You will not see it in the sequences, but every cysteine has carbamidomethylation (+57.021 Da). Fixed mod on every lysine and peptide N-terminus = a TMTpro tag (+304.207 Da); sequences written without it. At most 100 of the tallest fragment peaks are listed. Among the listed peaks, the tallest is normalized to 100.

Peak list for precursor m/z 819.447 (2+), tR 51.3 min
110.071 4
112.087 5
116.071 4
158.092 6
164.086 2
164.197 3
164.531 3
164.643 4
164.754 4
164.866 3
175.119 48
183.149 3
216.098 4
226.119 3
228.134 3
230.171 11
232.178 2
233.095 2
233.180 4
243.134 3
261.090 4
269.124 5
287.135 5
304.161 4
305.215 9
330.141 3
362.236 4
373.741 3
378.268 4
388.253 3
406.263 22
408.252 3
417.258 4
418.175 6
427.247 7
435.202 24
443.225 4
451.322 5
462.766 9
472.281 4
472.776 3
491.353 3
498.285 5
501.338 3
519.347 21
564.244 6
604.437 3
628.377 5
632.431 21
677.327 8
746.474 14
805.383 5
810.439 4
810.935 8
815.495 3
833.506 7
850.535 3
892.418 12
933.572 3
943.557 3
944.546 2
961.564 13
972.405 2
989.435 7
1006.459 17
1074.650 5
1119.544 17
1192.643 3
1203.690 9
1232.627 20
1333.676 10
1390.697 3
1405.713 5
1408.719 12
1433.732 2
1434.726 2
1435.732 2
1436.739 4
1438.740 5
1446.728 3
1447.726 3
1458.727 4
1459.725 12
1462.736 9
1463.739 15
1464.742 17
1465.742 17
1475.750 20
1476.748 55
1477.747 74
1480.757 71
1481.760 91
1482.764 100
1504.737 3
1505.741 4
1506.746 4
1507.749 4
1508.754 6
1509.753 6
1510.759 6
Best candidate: TLLNSQLEMER
Match probability: 0.99
Explained intensity: 34%
Bond coverage: 10 of 10
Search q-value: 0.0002
From protein: TATA element modulatory factor (TMF1, P82094)
Position in protein: 889-899
Taxon: Homo sapiens
Residues the ladder does not order: none
Peak identities:
mz,ion
175.119,y1+
304.161,y2+
435.202,y3+
564.244,y4+
677.327,y5+
805.383,y6+
892.418,y7+
1006.459,y8+
1119.544,y9+
1232.627,y10+
406.263,b1+
519.347,b2+
632.431,b3+
746.474,b4+
833.506,b5+
961.564,b6+
1074.650,b7+
1203.690,b8+
158.092,y1-NH3+
287.135,y2-NH3+
418.175,y3-NH3+
989.435,y8-NH3+
501.338,b2-H2O+
815.495,b5-H2O+
943.557,b6-H2O+
944.546,b6-NH3+
378.268,a1+
491.353,a2+
604.437,a3+
933.572,a6+
810.439,p-H2O++
810.935,p-NH3++
330.141,int NSQ
443.225,int LNSQ
112.087,imm R-NH3
305.215,tag ion

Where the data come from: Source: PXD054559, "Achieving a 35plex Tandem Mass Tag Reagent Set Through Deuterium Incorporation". Organism: Homo sapiens. Conditions of this sample: material: cells. Protease for the digest: trypsin. Ion dissociation was performed by HCD.